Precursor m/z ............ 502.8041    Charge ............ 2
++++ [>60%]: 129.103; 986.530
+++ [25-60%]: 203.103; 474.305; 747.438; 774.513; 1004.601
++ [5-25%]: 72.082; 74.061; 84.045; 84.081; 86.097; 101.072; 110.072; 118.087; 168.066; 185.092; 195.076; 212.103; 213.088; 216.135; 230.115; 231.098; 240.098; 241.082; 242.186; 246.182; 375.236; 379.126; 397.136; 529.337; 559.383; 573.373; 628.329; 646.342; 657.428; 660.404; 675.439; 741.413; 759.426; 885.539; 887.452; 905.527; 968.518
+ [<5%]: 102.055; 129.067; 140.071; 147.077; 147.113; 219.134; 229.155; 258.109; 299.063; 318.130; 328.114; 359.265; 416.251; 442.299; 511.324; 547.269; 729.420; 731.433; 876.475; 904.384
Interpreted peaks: 118.09 y(1) +V | 246.18 y(2) +K | 359.27 y(3) +I | 559.38 y(5) +TV | 774.51 y(7) +SK | 231.10 b(2) +TE | 318.13 b(3) +S | 547.27 b(5) +KT | 646.34 b(6) +V | 759.43 b(7) +I | 229.16 y(2)-NH3 | 885.54 y(8)-H2O | 213.09 b(2)-H2O | 628.33 b(6)-H2O | 741.41 b(7)-H2O | 74.06 a(1) | 203.10 a(2) | 731.43 a(7) | 1004.60 prec | 416.25 int SKTV | 72.08 immonium V | 84.05 immonium E-H2O | 84.08 immonium K-NH3 | 86.10 immonium L/I | 102.06 immonium E
Top hit: TESKTVIKV (0.99)
Chemical formula: C44H81N11O15 | Theoretical neutral mass: 1003.5914 Da | Bonds covered: 7 of 8 | Source protein: Nucleosome-remodeling factor subunit BPTF (BPTF, Q12830) | Residues: 1723-1731 | Taxon: Homo sapiens | Measured neutral mass: 1003.594 Da | Stretches of unproven order: T1-E2
Apparently also in the isolation window: QESSVVRTV (2+, m/z 502.77): 219.13 y(2) | 258.11 b(2) | 375.24 y(3) | 474.31 y(4) | 573.37 y(5) | 660.40 y(6) | 747.44 y(7) | 876.48 y(8)

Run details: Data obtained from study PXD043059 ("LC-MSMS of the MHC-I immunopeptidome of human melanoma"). Biological source: Homo sapiens. The peptides under study were measured in the absence of a protease digestion step. Measured on orbitrap.